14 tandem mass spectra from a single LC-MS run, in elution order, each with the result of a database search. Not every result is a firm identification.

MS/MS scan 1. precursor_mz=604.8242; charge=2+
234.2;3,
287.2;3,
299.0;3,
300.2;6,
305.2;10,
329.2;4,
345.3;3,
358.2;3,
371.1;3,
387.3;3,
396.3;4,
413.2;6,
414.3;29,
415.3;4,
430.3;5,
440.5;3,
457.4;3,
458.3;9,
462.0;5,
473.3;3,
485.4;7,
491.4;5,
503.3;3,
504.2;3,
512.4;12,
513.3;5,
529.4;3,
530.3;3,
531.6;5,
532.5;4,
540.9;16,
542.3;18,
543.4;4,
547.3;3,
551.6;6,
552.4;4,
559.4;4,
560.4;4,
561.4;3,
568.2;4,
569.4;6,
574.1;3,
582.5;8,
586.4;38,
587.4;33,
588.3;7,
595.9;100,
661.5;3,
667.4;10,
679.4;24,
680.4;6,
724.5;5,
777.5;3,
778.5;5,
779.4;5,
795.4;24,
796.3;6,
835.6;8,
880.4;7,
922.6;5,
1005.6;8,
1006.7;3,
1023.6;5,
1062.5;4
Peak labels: 414.3 = y4 | 485.4 = y5 +A | 542.3 = y6 +G | 679.4 = y7 +H | 778.5 = y8 +V | 835.6 = y9 +G | 922.6 = y10 +S | 1023.6 = y11 +T | 540.9 = y12^2 +G | 287.2 = b3 +(+57.02)-AGT | 530.3 = b6 +SGV | 667.4 = b7 +H | 724.5 = b8 +G | 795.4 = b9 +A | 1005.6 = b11 +PL | 396.3 = y4-H2O | 413.2 = b5-H2O | 777.5 = b9-H2O | 512.4 = y11^2 or b6-H2O | 595.9 = precursor-H2O^2 | 415.3 = y4 isotope | 543.4 = y6 isotope | 680.4 = y7 isotope | 796.3 = b9 isotope | 1006.7 = b11 isotope
First choice: (+57.02)-AGTSGVHGAPLGK
Certainty: moderate, 65%
Not ruled out: none

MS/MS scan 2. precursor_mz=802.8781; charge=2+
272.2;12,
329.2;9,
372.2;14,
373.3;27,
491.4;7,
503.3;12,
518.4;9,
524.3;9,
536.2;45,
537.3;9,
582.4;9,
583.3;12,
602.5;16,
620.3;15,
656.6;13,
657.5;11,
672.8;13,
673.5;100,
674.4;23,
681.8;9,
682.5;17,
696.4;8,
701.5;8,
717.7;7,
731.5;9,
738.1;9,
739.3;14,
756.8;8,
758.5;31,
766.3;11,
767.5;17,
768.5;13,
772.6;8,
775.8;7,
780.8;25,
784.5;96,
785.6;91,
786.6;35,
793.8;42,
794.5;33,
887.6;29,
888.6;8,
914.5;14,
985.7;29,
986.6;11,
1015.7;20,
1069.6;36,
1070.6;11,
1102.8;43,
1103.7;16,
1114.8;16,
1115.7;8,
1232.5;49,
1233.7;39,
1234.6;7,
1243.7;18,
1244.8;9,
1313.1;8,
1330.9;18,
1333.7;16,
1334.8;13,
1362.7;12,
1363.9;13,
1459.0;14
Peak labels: 272.2 = y2 +PR | 373.3 = y3 +T | 536.2 = y4 +Y | 673.5 = y5 +H | 786.6 = y6 +I | 887.6 = y7 +T | 1015.7 = y8 +Q | 1102.8 = y9 +S | 1233.7 = y10 +M | 1362.7 = y11 +E | 372.2 = b3 +(+57.02)-GQE | 503.3 = b4 +M | 1069.6 = b9 | 1232.5 = b10 +Y | 1333.7 = b11 +T | 518.4 = y4-H2O | 914.5 = b8-H2O | 793.8 = precursor-H2O^2 | 537.3 = y4 isotope | 674.4 = y5 isotope | 888.6 = y7 isotope | 1070.6 = b9 isotope | 1103.7 = y9 isotope | 1234.6 = y10 isotope | 1334.8 = b11 isotope | 1363.9 = y11 isotope
First choice: (+57.02)-GQEMSQTIHYTPR
Certainty: moderate, 70%
Not ruled out: none

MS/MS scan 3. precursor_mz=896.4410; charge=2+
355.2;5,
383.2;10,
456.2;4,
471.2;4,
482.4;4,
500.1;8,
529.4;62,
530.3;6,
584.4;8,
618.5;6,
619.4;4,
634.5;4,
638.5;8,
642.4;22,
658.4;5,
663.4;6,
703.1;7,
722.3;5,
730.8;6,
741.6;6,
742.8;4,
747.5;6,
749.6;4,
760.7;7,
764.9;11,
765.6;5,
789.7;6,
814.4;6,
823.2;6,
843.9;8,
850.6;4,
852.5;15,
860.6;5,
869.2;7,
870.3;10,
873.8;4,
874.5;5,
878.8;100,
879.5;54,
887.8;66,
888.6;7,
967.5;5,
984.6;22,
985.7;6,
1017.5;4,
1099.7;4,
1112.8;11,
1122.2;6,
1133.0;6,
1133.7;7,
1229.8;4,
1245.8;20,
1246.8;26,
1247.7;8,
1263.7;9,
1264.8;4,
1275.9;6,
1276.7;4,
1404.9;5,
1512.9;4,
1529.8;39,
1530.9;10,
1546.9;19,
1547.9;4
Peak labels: 529.4 = y5 | 642.4 = y6 +L | 741.6 = y7 +V | 984.6 = y9 +NE | 1112.8 = y10 +K | 1275.9 = y11 +Y | 638.5 = y11^2 | 1404.9 = y12 +E | 703.1 = y12^2 | 760.7 = y13^2 +D | 1263.7 = b10 | 1546.9 = b13 +PAD | 852.5 = y8-H2O | 967.5 = y9-NH3 | 663.4 = b5-NH3 | 1133.7 = b9-NH3 | 1245.8 = b10-H2O | 1246.8 = b10-NH3 | 1529.8 = b13-NH3 | 887.8 = precursor-H2O^2 | 530.3 = y5 isotope | 985.7 = y9 isotope | 1247.7 = b10-NH3 isotope | 1264.8 = b10 isotope | 1276.7 = y11 isotope | 1530.9 = b13-NH3 isotope | 1547.9 = b13 isotope
First choice: (+57.02)-QSDEYKNEVLPADVK
Certainty: low, 60%
Not ruled out: none

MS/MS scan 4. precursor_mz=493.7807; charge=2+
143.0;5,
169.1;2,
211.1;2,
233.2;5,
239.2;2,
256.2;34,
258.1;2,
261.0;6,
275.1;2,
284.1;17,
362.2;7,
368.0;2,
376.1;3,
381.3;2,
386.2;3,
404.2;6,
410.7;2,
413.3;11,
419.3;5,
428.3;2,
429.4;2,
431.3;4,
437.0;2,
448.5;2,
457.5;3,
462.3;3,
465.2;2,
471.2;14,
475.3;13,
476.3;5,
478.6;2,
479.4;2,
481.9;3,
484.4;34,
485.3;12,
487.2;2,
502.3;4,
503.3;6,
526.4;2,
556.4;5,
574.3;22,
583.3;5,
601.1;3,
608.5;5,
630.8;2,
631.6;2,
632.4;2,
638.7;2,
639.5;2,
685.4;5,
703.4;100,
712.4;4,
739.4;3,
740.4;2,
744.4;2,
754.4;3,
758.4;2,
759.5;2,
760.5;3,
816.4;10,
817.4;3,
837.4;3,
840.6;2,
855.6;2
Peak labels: 275.1 = y2 +QK | 404.2 = y3 +E | 503.3 = y4 +V | 574.3 = y5 +A | 703.4 = y6 +E | 816.4 = y7 +L | 284.1 = b2 +(+57.02)-IL | 413.3 = b3 +E | 583.3 = b5 +AV | 712.4 = b6 +E | 258.1 = y2-NH3 | 386.2 = y3-H2O | 556.4 = y5-H2O | 685.4 = y6-H2O | 143.0 = a1 | 256.2 = a2 | 817.4 = y7 isotope
First choice: (+57.02)-ILEAVEQK
Certainty: moderate, 75%
Not ruled out: none

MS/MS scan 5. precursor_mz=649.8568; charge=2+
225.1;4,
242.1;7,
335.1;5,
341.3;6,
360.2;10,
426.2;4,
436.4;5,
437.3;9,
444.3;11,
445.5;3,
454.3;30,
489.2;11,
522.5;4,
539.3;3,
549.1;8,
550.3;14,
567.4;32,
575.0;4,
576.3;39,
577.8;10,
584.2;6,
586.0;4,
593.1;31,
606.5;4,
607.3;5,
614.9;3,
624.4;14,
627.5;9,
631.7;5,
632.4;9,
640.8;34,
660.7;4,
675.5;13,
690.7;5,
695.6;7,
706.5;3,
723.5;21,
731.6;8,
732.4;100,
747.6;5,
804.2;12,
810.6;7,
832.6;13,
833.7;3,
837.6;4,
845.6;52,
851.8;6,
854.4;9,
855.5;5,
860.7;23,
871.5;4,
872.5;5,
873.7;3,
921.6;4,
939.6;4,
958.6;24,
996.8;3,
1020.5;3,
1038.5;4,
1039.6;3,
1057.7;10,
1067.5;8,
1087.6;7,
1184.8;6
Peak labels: 360.2 = y4 | 489.2 = y5 +E | 576.3 = y6 +S | 675.5 = y7 +V | 732.4 = y8 +G | 845.6 = y9 +L | 958.6 = y10 +I | 1057.7 = y11 +V | 577.8 = y12^2 +P | 242.1 = b2 +(+57.02)-SP | 341.3 = b3 +V | 454.3 = b4 +I | 567.4 = b5 +L | 624.4 = b6 +G | 723.5 = b7 +V | 810.6 = b8 +S | 939.6 = b9 +E | 1067.5 = b11 +GA | 436.4 = b4-H2O | 606.5 = b6-H2O | 921.6 = b9-H2O | 539.3 = a5 | 640.8 = precursor-H2O^2
First choice: (+57.02)-SPVILGVSEGAGR
Certainty: moderate, 75%
Not ruled out: none

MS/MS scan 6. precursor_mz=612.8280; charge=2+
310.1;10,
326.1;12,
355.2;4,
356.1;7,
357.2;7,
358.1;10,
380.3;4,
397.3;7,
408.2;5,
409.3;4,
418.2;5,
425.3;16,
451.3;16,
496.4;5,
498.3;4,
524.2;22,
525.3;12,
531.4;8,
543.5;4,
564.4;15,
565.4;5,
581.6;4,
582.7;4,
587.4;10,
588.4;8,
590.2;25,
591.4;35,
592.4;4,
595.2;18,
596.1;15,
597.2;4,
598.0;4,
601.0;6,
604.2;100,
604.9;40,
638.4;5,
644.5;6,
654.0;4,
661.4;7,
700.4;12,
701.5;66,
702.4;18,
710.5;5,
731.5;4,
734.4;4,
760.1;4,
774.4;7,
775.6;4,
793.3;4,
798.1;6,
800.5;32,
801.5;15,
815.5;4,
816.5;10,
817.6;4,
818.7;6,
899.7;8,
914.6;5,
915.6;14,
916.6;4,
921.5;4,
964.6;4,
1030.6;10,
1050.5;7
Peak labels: 451.3 = y3 +FER | 564.4 = y4 +L | 701.5 = y5 +H | 800.5 = y6 +V | 899.7 = y7 +V | 326.1 = b3 +(+26.02)-QGN | 425.3 = b4 +V | 524.2 = b5 +V | 661.4 = b6 +H | 774.4 = b7 +L | 921.5 = b8 +F | 1050.5 = b9 +E | 408.2 = b4-NH3 | 397.3 = a4 | 604.2 = precursor-H2O^2 | 565.4 = y4 isotope | 702.4 = y5 isotope | 775.6 = b7 isotope | 801.5 = y6 isotope
First choice: (+26.02)-QGNVVHLFER
Certainty: high, 85%
Not ruled out: none

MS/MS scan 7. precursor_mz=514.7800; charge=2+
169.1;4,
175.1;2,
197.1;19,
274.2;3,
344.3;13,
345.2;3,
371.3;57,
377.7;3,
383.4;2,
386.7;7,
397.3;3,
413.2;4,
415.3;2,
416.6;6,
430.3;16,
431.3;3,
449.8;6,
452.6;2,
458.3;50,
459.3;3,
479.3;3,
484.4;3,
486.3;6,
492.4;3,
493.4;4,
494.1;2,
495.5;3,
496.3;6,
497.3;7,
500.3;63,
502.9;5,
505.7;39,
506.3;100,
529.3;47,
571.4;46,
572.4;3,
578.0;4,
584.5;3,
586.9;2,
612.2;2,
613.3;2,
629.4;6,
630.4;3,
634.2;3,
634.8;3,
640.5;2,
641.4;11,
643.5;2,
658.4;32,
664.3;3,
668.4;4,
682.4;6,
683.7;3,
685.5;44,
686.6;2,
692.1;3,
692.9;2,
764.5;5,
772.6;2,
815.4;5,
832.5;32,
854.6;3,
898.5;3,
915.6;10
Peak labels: 175.1 = y1 +R | 274.2 = y2 +V | 371.3 = y3 +P | 500.3 = y4 +E | 571.4 = y5 +A | 685.5 = y6 +N | 832.5 = y7 +F | 197.1 = b2 +(+26.02)-LG | 344.3 = b3 +F | 458.3 = b4 +N | 529.3 = b5 +A | 658.4 = b6 +E | 668.4 = y6-NH3 | 815.4 = y7-NH3 | 641.4 = b6-NH3 | 430.3 = a4 | 505.7 = precursor-H2O^2 | 459.3 = b4 isotope | 572.4 = y5 isotope | 686.6 = y6 isotope
First choice: (+26.02)-LGFNAEPVR
Certainty: high, 85%
Not ruled out: none

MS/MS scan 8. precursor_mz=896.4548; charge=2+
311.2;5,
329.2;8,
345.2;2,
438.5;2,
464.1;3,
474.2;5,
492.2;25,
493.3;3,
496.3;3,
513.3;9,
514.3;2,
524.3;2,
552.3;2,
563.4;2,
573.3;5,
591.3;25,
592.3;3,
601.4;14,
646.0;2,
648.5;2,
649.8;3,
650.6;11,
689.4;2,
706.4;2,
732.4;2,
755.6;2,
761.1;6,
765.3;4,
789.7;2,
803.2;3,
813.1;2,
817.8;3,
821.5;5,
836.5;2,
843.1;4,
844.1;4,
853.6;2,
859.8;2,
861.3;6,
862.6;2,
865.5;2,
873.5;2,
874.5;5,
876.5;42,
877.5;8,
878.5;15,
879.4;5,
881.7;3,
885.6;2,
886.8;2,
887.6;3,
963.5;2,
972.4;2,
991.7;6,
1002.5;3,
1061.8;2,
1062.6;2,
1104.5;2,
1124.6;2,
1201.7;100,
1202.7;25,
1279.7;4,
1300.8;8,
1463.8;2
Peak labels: 513.3 = y4 | 876.5 = y7 +PEH | 991.7 = y8 +D | 1201.7 = y10 +PI | 601.4 = y10^2 | 1300.8 = y11 +V | 329.2 = b4 | 492.2 = b5 +Y | 591.3 = b6 +V | 1279.7 = b12 | 311.2 = b4-H2O | 474.2 = b5-H2O | 573.3 = b6-H2O | 1124.6 = b11-H2O | 650.6 = y5 or y11^2 | 887.6 = precursor-H2O^2 | 493.3 = b5 isotope | 514.3 = y4 isotope | 592.3 = b6 isotope | 877.5 = y7 isotope | 1202.7 = y10 isotope
First choice: (+26.02)-SGSAYVPIDPEHPIQR
Certainty: high, 85%
Not ruled out: none

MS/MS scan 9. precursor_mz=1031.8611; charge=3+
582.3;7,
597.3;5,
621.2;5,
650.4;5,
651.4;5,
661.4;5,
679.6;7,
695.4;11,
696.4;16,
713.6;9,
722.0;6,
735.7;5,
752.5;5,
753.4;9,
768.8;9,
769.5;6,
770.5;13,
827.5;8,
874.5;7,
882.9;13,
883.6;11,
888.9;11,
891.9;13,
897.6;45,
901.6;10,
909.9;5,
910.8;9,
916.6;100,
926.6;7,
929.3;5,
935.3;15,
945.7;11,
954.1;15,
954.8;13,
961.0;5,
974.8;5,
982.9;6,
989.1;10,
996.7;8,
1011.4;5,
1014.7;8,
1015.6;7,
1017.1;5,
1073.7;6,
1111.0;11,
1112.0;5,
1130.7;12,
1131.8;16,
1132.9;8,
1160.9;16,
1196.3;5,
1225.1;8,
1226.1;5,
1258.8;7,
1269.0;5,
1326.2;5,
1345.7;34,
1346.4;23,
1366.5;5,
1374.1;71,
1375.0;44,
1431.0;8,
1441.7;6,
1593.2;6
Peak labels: 874.5 = y8 | 945.7 = y9 +A | 1130.7 = y11 +GQ | 1258.8 = y12 +Q | 827.5 = y17^2 | 891.9 = y18^2 +Q | 1131.8 = y22^2 | 1196.3 = y23^2 +E | 1345.7 = y26^2 +PNS | 882.9 = b16^2 | 1111.0 = b21^2 | 1160.9 = b22^2 +T | 713.6 = y15-H2O^2
First choice: (+57.02)-YALPNSEVMIHQPLGGAQGQATEIEIAAK
Certainty: low, 40%
Not ruled out: YALPNSE(+57.02)VMIHQPLGGAQGQATEIEIAAK (very low, 5%)

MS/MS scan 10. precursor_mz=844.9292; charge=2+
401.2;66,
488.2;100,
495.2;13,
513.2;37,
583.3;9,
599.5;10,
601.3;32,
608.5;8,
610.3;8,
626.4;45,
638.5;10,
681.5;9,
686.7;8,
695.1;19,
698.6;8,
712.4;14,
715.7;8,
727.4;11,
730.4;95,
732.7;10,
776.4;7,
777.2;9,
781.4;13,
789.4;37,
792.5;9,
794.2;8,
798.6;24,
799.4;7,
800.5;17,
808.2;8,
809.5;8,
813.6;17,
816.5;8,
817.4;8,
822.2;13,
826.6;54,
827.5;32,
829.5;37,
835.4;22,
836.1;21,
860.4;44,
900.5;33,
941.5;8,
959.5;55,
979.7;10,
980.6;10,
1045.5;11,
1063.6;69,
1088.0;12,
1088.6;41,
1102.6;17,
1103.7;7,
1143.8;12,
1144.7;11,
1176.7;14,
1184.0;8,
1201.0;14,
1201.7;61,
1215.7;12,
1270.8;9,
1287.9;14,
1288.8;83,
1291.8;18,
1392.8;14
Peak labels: 401.2 = y3 +PER | 488.2 = y4 +S | 601.3 = y5 +L | 730.4 = y6 +E | 829.5 = y7 +V | 900.5 = y8 +A | 1063.6 = y9 +Y | 1176.7 = y10 +I | 1291.8 = y11 +D | 1392.8 = y12 +T | 732.7 = y13^2 +A | 513.2 = b6 | 626.4 = b7 +I | 789.4 = b8 +Y | 860.4 = b9 +A | 959.5 = b10 +V | 1088.6 = b11 +E | 1201.7 = b12 +L | 1288.8 = b13 +S | 583.3 = y5-H2O | 712.4 = y6-H2O | 1045.5 = y9-H2O | 495.2 = b6-H2O | 608.5 = b7-H2O | 941.5 = b10-H2O | 1270.8 = b13-H2O | 836.1 = precursor-H2O^2
First choice: (+26.02)-AAGATDIYAVELSPER
Certainty: high, 90%
Not ruled out: none

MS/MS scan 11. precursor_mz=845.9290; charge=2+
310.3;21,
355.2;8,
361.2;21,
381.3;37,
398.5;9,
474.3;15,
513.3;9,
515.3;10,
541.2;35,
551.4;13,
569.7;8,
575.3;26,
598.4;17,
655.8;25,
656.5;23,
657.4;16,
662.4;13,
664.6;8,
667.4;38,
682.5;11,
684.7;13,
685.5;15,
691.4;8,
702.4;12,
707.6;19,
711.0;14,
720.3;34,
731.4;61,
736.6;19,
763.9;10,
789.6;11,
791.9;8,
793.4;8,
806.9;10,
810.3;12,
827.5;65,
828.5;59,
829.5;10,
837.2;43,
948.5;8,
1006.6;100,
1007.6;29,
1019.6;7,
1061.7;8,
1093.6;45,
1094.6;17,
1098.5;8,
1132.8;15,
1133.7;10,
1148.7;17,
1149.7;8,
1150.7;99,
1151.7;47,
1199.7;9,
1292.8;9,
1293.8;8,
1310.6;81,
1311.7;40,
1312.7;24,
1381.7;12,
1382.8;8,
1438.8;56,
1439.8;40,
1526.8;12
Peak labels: 361.2 = y3 +TLK | 474.3 = y4 +I | 575.3 = y5 +T | 662.4 = y6 +S | 1006.6 = y9 +C(+57.02)PS | 1093.6 = y10 +S | 1150.7 = y11 +G | 1310.6 = y12 +C(+57.02) | 655.8 = y12^2 | 1381.7 = y13 +A | 691.4 = y13^2 | 1438.8 = y14 +G | 720.3 = y14^2 | 310.3 = b3 +(+26.02)-LLG | 381.3 = b4 +A | 541.2 = b5 +C(+57.02) | 598.4 = b6 +G | 685.5 = b7 +S | 731.4 = y7-H2O | 682.5 = y13-H2O^2 | 711.0 = y14-H2O^2 | 667.4 = b7-H2O | 1098.5 = b11-H2O | 1526.8 = b15-H2O | 513.3 = a5 | 837.2 = precursor-H2O^2 | 1007.6 = y9 isotope | 1094.6 = y10 isotope | 1151.7 = y11 isotope | 1311.7 = y12 isotope | 1382.8 = y13 isotope | 1439.8 = y14 isotope
First choice: (+26.02)-LLGAC(+57.02)GSC(+57.02)PSSTITLK
Certainty: high, 90%
Not ruled out: none

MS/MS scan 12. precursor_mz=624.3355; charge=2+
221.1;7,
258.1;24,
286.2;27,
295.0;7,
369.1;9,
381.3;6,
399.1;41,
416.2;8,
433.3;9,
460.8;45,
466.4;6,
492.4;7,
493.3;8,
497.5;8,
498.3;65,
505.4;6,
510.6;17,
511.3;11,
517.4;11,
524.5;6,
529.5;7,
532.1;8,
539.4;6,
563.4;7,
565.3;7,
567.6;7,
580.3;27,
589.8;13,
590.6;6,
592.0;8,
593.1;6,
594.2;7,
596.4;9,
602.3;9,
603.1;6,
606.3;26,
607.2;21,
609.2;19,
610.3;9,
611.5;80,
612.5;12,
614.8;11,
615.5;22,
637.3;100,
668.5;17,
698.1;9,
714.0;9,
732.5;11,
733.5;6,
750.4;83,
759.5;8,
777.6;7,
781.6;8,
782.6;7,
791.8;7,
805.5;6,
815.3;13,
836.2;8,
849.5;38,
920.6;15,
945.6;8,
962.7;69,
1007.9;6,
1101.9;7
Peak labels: 433.3 = y4 | 580.3 = y5 +F | 637.3 = y6 +G | 750.4 = y7 +I | 849.5 = y8 +V | 962.7 = y9 +L | 286.2 = b2 +(+57.02)-DI | 399.1 = b3 +L | 498.3 = b4 +V | 611.5 = b5 +I | 668.5 = b6 +G | 381.3 = b3-H2O | 258.1 = a2 | 416.2 = y4-NH3 or y8-H2O^2 | 615.5 = precursor-H2O^2 | 612.5 = b5 isotope
First choice: (+57.02)-DILVIGFDGNK
Certainty: moderate, 70%
Not ruled out: none

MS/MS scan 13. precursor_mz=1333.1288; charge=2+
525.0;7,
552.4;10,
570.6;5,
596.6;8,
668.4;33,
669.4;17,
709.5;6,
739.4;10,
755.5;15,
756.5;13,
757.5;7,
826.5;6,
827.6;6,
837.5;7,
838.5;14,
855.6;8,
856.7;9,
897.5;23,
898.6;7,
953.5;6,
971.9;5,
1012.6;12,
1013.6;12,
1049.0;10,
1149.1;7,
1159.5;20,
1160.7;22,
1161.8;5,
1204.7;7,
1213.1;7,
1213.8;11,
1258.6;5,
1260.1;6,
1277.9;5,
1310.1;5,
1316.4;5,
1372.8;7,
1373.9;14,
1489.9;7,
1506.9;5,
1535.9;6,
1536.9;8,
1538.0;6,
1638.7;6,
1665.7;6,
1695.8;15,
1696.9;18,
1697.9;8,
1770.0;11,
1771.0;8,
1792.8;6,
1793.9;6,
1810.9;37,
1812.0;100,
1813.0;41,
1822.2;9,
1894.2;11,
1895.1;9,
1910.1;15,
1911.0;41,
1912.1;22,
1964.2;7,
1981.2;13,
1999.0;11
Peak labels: 668.4 = y6 | 755.5 = y7 +S | 826.5 = y8 +A | 897.5 = y9 +A | 1012.6 = y10 +D | 1159.5 = y11 +F | 1258.6 = y12 +V | 1372.8 = y13 +N | 1535.9 = y14 +Y | 1695.8 = y15 +C(+57.02) | 1810.9 = y16 +N(+0.98) | 1910.1 = y17 +V | 570.6 = b6 | 756.5 = b7 +W | 855.6 = b8 +V | 1506.9 = b13 | 1911.0 = b17 | 1792.8 = y16-H2O | 552.4 = b6-H2O | 739.4 = b7-NH3 | 837.5 = b8-H2O | 838.5 = b8-NH3 | 953.5 = b9-NH3 | 1489.9 = b13-NH3 | 827.6 = a8 | 1812.0 = a16 | 669.4 = y6 isotope | 757.5 = b7 isotope | 898.6 = y9 isotope | 1696.9 = y15 isotope | 1912.1 = b17 isotope
First choice: LQAGTVWVN(+0.98)C(+57.02)YNVFDAASPFGGYK
Certainty: moderate, 80%
Not ruled out: LQAGTVWVNC(+57.02)YN(+0.98)VFDAASPFGGYK (very low, 15%)

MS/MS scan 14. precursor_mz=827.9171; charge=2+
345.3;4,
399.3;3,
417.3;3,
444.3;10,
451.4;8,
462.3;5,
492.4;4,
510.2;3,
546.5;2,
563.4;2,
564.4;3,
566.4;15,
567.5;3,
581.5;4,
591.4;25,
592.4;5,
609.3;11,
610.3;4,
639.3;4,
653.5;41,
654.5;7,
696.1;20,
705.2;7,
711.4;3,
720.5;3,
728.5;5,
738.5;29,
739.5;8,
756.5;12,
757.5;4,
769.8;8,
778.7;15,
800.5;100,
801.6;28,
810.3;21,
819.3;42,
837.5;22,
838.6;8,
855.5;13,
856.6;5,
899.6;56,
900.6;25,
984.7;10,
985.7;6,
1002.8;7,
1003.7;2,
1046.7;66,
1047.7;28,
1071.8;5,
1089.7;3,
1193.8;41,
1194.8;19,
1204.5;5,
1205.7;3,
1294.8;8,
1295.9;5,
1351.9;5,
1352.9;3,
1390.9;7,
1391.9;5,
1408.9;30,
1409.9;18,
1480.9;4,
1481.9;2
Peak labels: 451.4 = y3 +YLR | 566.4 = y4 +D | 653.5 = y5 +S | 800.5 = y6 +F | 899.6 = y7 +V | 1046.7 = y8 +F | 1193.8 = y9 +F | 1294.8 = y10 +T | 1408.9 = y12 +GG | 705.2 = y12^2 | 778.7 = y13^2 +F | 462.3 = b5 | 609.3 = b6 +F | 756.5 = b7 +F | 855.5 = b8 +V | 1002.8 = b9 +F | 1089.7 = b10 +S | 1204.5 = b11 +D | 1480.9 = b13 +YL | 1390.9 = y12-H2O | 696.1 = y12-H2O^2 | 444.3 = b5-H2O | 591.4 = b6-H2O | 738.5 = b7-H2O | 837.5 = b8-H2O | 984.7 = b9-H2O | 1071.8 = b10-H2O | 581.5 = a6 | 728.5 = a7 | 819.3 = precursor-H2O^2 | 567.5 = y4 isotope | 610.3 = b6 isotope | 654.5 = y5 isotope | 739.5 = b7-H2O isotope | 757.5 = b7 isotope | 801.6 = y6 isotope | 838.6 = b8-H2O isotope | 856.6 = b8 isotope | 900.6 = y7 isotope | 985.7 = b9-H2O isotope | 1003.7 = b9 isotope | 1047.7 = y8 isotope | 1194.8 = y9 isotope | 1205.7 = b11 isotope | 1295.9 = y10 isotope | 1391.9 = y12-H2O isotope | 1409.9 = y12 isotope | 1481.9 = b13 isotope
First choice: VFGGTFFVFSDYLR
Certainty: very high, 99%
Not ruled out: none

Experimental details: Sample: Bacillus subtilis subsp. subtilis str. 168. Experimental condition: strain: 168 trp+; material: cells; extract: trypsin digest; method: LTQ Orbitrap Elite, CID. Protease: trypsin. MS2 fragmentation method: CID. Low-resolution MS/MS; allow 0.5 m/z on fragment masses.